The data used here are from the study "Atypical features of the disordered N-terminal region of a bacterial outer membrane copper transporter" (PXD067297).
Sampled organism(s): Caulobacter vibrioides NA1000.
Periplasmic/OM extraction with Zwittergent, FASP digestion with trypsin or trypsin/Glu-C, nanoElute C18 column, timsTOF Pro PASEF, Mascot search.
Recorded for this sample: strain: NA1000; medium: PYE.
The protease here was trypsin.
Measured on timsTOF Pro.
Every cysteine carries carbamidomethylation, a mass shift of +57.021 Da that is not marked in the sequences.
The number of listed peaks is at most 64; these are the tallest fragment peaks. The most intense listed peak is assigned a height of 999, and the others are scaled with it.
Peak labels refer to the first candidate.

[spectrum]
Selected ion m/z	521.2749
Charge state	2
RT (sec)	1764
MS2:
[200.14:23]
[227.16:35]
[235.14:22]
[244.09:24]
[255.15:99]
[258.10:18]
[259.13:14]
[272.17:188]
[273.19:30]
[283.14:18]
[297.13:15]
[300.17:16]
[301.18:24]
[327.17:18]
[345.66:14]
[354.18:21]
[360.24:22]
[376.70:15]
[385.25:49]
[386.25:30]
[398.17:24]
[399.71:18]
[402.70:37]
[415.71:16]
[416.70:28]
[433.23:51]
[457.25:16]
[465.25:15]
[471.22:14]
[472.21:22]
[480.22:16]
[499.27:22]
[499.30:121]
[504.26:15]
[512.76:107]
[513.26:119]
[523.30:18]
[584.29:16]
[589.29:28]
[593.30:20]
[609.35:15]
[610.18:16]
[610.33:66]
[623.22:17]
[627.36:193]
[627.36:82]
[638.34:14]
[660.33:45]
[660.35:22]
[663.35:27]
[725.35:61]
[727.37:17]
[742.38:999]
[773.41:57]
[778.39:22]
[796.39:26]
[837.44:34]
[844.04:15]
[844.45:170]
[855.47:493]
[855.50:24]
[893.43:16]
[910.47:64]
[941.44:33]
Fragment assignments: y2+ +PR (272.17); y3+ +L (385.25); y4+ +N (499.30); y5+ +Q (627.36); y6+ +D (742.38); y7+ +L (855.47); b2+ +WL (300.17); y2-NH3+ (255.15); y5-NH3+ (610.33); y6-NH3+ (725.35); precursor-NH3++ (512.76); int(DQ) (244.09); int(LDQN) (471.22); precursor-NH3++ iso1 (513.26)
First choice: WLDQNLPR
Confidence in the match: secure, 99%
Other possibilities: n/a
Molecular formula: C47H72N14O13
Theoretical neutral mass: 1040.5403 Da
Precursor error: -4.9 ppm
Intensity explained: 65%
Cleavages seen: 6 of 7
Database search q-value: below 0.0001
Protein: Pole-organizing protein popZ (popZ, A0A0H3C7Y4)
Protein positions: 151-158
Protein's organism: Caulobacter vibrioides
Measured neutral mass: 1040.535 Da
Peptide ends: one end was not made by the enzyme
Order not fixed by the main ion series: P7-R8